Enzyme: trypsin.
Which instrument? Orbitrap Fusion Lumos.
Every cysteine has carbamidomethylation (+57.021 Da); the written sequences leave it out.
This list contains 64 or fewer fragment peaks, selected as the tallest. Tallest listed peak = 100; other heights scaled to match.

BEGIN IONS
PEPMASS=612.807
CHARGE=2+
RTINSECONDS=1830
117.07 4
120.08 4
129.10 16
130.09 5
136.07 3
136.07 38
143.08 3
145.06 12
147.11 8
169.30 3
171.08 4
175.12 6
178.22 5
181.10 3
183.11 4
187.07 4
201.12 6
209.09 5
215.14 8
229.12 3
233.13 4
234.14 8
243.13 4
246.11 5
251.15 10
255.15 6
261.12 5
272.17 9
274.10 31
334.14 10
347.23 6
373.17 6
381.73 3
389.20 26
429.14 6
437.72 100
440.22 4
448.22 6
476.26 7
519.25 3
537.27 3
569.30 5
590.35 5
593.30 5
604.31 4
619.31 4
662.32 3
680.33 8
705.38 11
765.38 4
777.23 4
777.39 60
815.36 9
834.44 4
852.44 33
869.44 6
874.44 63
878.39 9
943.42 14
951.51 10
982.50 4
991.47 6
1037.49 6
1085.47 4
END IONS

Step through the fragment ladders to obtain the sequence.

Taking the precursor at m/z 612.807 with its charge of 2+, we get a neutral mass of 1223.599 Da.

Stepping through the y ions from the C-terminus, beginning from water plus a proton (19.018):
y1 147.11: +128.09 = K
y2 234.14: +87.03 = S
y3 347.23: +113.09 = L/I
y5 590.35: +243.12 = perhaps D + K, or G + W, or R + S (order unknown)
y6 705.38: +115.03 = D
y7 852.44: +147.06 = F
y8 951.51: +99.07 = V
Whole peptide (MH+) minus the last y ion: 273.10 = perhaps C(+57.02) + L/I, or S + W (order unknown)

b ladder (N-terminus first), start = proton (1.007):
b2 145.06: +144.05 = perhaps G + S (order unknown)
b3 274.10: +129.04 = E
b4 373.17: +99.07 = V
b? 878.39: +505.22 = a gap (residues unknown)
b? 991.47: +113.08 = L/I
Subtracting water and the last b ion from MH+: 215.13 = perhaps K + S (order unknown)

These singly charged ions give only part of the sequence: <144.05>EVFD<243.12>LSK. Mass does not tell L from I, so L stands for either.

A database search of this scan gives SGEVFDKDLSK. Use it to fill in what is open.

144.05 = SG (calculated 144.053)
243.12 = KD (calculated 243.122)
Calculated mass 1223.603 Da; observed 1223.599 Da.

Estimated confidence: 99%
Peak identities: 117.07 -> a2; 120.08 -> Imm-F; 129.10 -> y1-H2O; 130.09 -> y1-NH3; 145.06 -> b2; 147.11 -> y1; 234.14 -> y2; 246.11 -> a3; 274.10 -> b3; 347.23 -> y3; 373.17 -> b4; 476.26 -> y8++; 569.30 -> y10++; 590.35 -> y5; 705.38 -> y6; 834.44 -> y7-H2O; 852.44 -> y7; 878.39 -> b8; 951.51 -> y8; 991.47 -> b9